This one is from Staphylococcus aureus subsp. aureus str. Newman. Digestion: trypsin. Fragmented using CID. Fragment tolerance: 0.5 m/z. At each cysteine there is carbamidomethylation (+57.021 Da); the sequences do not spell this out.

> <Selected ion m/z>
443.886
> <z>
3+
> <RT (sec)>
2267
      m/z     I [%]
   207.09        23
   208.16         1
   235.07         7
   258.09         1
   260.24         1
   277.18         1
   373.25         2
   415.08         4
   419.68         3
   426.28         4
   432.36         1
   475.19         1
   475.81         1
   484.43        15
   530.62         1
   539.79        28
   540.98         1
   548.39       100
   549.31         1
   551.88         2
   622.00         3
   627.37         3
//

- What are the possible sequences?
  {"SFQEAVDSYRK": 0.99}

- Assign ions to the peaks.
  - y7(2+), 419.68
- y8(2+), 484.43
- y9(2+), 548.39
- y10(2+), 622.00
- y10(3+), 415.08
- b2, 235.07
- a2, 207.09